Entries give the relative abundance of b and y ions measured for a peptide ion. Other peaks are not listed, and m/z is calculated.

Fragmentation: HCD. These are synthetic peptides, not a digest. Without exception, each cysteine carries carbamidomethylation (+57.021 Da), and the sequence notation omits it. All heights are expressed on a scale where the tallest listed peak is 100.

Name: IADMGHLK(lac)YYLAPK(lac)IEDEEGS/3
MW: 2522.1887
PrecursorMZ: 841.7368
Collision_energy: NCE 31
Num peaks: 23
106.0499 92 y1
163.0713 100 y2
185.1284 24 b2
292.1139 19 y3
300.1554 16 b3
431.1959 5 b4
469.7419 22 b8^2+
551.2735 12 b9^2+
625.2762 30 b6
632.8052 21 b10^2+
689.3472 1 b11^2+
738.3604 25 b7
773.3922 1 b13^2+
778.3101 4 y7
938.4764 57 b8
1075.4790 60 y9
1101.5398 58 b9
1116.5483 3 b18^2+
1146.5161 7 y10
1264.6030 73 b10
1377.6871 46 b11
1422.6635 3 y12
1448.7242 53 b12

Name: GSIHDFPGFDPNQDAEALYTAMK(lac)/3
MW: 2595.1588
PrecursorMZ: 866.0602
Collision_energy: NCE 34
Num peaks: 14
110.0706 58 y1^2+
145.0608 11 b2
258.1448 16 b3
395.2037 23 b4
510.2307 50 b5
657.2991 100 b6
754.3519 22 b7
811.3734 18 b8
958.4418 20 b9
998.4863 36 y8
1069.5234 36 y9
1073.4686 62 b10
1184.5504 44 y10
1226.5599 15 y21^2+

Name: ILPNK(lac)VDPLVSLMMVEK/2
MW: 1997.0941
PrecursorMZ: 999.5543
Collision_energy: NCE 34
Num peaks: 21
147.1128 21 y1
227.1754 14 b2
276.1554 22 y2
324.2282 2 b3
375.2238 18 y3
506.2643 24 y4
637.3048 28 y5
638.3872 3 b5
737.4556 3 b6
750.3889 15 y6
837.4209 43 y7
852.4825 2 b7
886.4703 13 y15^2+
936.4893 17 y8
1049.5734 13 y9
1146.6261 100 y10
1261.6531 74 y11
1360.7214 31 y12
1560.8375 9 y13
1674.8805 3 y14
1771.9332 5 y15

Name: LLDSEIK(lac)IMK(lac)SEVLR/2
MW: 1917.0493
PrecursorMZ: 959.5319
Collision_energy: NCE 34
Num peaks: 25
175.1190 17 y1
227.1754 15 b2
288.2030 10 y2
342.2024 15 b3
387.2714 10 y3
429.2344 7 b4
516.3140 8 y4
558.2770 19 b5
603.3461 29 y5
624.3550 1 y9^2+
671.3610 5 b6
680.8970 1 y10^2+
803.4622 34 y6
871.4771 6 b7
872.4761 2 b14^2+
934.5026 87 y7
984.5612 1 b8
1047.5867 89 y8
1115.6017 1 b9
1247.7028 100 y9
1360.7869 46 y10
1489.8295 13 y11
1576.8615 13 y12
1691.8884 20 y13
1804.9725 1 y14

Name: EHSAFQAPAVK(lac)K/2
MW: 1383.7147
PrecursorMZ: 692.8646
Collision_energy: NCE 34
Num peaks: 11
147.1128 77 y1
267.1088 100 b2
347.2289 68 y2
354.1408 22 b3
446.2973 22 y3
614.3872 69 y5
685.4243 32 y6
771.3420 23 b7
813.4828 22 y7
960.5513 29 y8
1118.6205 35 y10

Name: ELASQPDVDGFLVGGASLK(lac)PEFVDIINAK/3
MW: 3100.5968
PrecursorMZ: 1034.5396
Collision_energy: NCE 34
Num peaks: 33
147.1128 4 y1
218.1499 7 y2
243.1339 10 b2
314.1711 7 b3
332.1928 13 y3
401.2031 2 b4
445.2769 15 y4
529.2617 7 b5
558.3610 11 y5
573.3137 8 y10^2+
673.3718 12 y11^2+
673.3879 12 y6
741.3414 1 b7
772.4564 7 y7
840.4098 3 b8
919.5247 12 y8
955.4367 3 b9
1012.4582 7 b10
1027.5256 2 b20^2+
1048.5674 7 y9
1145.6201 100 y10
1159.5266 13 b11
1272.6107 7 b12
1272.6289 7 b24^2+
1345.7362 15 y11
1371.6791 4 b13
1428.7006 2 b14
1458.8203 4 y12
1545.8523 4 y13
1556.7592 1 b16
1673.9109 1 y15
1730.9324 4 y16
1830.0007 1 y17

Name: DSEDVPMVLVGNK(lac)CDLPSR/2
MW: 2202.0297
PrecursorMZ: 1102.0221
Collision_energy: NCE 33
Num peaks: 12
175.1190 26 y1
203.0663 37 b2
332.1089 34 b3
359.2037 72 y3
447.1358 100 b4
472.2878 71 y4
546.2042 21 b5
587.3148 8 y5
774.2974 16 b7
986.4500 8 b9
1014.9662 8 b18^2+
1118.5259 21 y9

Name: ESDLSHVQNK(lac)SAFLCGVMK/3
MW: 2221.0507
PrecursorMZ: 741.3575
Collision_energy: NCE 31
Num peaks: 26
147.1128 77 y1
217.0819 25 b2
278.1533 88 y2
332.1089 28 b3
335.1456 5 b6^2+
377.2217 18 y3
434.2432 43 y4
445.1929 3 b4
532.2249 11 b5
594.2738 20 y5
605.7886 23 b10^2+
606.8094 26 y10^2+
663.8309 13 y11^2+
669.2839 22 b6
684.8231 2 b12^2+
707.3578 16 y6
727.8602 7 y12^2+
758.3574 8 b13^2+
768.3522 26 b7
894.9147 2 b15^2+
896.4108 20 b8
972.9597 2 b17^2+
1010.4537 100 b9
1210.5698 2 b10
1326.6544 13 y11
1368.6390 8 b12

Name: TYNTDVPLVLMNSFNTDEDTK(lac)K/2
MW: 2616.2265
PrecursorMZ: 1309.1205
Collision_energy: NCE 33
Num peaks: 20
147.1128 30 y1
265.1183 82 b2
347.2289 28 y2
379.1612 59 b3
448.2766 37 y3
480.2089 20 b4
563.3035 31 y4
595.2358 61 b5
692.3461 49 y5
694.3043 25 b6
807.3730 32 y6
908.4207 58 y7
1022.4637 54 y8
1169.5321 34 y9
1256.5641 56 y10
1370.6071 58 y11
1501.6475 69 y12
1614.7316 86 y13
1713.8000 33 y14
1923.9368 100 y16

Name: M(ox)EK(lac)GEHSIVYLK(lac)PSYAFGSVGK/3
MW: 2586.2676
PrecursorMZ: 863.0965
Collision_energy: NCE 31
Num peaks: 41
147.1128 10 y1
204.1343 14 y2
239.1043 3 b3^2+
277.0853 2 b2
303.2027 6 y3
332.1364 2 b5^2+
390.2347 6 y4
444.1818 22 b7^2+
447.2562 16 y5
458.2322 2 y9^2+
477.2014 4 b3
500.7238 5 b8^2+
506.7585 18 y10^2+
534.2228 2 b4
550.2581 32 b9^2+
594.3246 15 y6
606.8166 11 y11^2+
631.7897 10 b10^2+
663.2654 1 b5
663.3586 2 y12^2+
665.3617 16 y7
688.3317 4 b11^2+
788.3898 6 b12^2+
800.3243 5 b6
828.4250 19 y8
887.3564 10 b7
915.4570 19 y9
997.4824 2 b16^2+
1000.4404 13 b8
1012.5098 100 y10
1071.0166 22 b17^2+
1099.5088 28 b9
1099.5273 28 b18^2+
1156.1021 1 y20^2+
1192.5776 1 b20^2+
1212.6259 19 y11
1262.5721 18 b10
1325.7100 1 y12
1375.6562 22 b11
1488.7733 2 y13
1575.7723 3 b12

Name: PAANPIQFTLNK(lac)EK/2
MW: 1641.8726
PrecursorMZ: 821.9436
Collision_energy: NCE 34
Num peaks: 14
147.1128 56 y1
169.0972 100 b2
240.1343 84 b3
276.1554 15 y2
354.1772 86 b4
451.2299 19 b5
476.2715 21 y3
590.3144 53 y4
703.3985 33 y5
804.4462 29 y6
951.5146 50 y7
1079.5731 32 y8
1289.7100 70 y10
1403.7529 21 y11

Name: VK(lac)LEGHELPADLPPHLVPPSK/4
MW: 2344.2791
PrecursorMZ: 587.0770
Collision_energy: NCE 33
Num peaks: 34
147.1128 24 y1
234.1448 8 y2
300.1918 34 b2
331.1976 15 y3
359.1976 3 b9^3+
368.7030 25 b6^2+
389.2345 8 y7^2+
413.2758 5 b3
428.2504 100 y4
433.2243 51 b7^2+
437.7609 7 y8^2+
456.5942 8 y13^3+
486.2873 43 y9^2+
489.7664 6 b8^2+
527.3188 8 y5
542.8293 11 y10^2+
569.3018 6 b15^3+
599.3399 3 b5
600.3428 5 y11^2+
631.3248 15 b11^2+
635.8613 4 y12^2+
640.4028 8 y6
682.7054 4 y19^3+
684.3877 11 y13^2+
736.3932 10 b13^2+
736.3988 10 b6
777.4617 10 y7
865.4414 14 b7
874.5145 23 y8
909.9911 3 b16^2+
971.5673 38 y9
978.5255 21 b8
1261.6423 6 b11
1374.7263 2 b12

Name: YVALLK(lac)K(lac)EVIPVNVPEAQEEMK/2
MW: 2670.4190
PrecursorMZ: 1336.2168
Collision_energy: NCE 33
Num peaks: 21
147.1128 3 y1
263.1390 9 b2
278.1533 3 y2
334.1761 22 b3
447.2602 13 b4
536.2385 8 y4
560.3442 8 b5
664.2971 4 y5
735.3342 14 y6
760.4603 10 b6
960.5764 6 b7
961.4295 95 y8
1060.4979 11 y9
1089.6190 14 b8
1174.5409 14 y10
1188.6875 9 b9
1273.6093 5 y11
1370.6620 100 y12
1483.7461 19 y13
1582.8146 7 y14
1711.8571 7 y15

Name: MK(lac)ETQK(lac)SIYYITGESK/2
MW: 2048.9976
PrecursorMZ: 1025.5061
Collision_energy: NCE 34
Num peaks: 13
147.1128 54 y1
234.1448 47 y2
332.1638 100 b2
363.1874 10 y3
420.2089 35 y4
461.2065 53 b3
521.2566 92 y5
634.3406 50 y6
690.3127 17 b5
797.4039 45 y7
960.4673 37 y8
1160.5834 42 y10
1360.6995 15 y11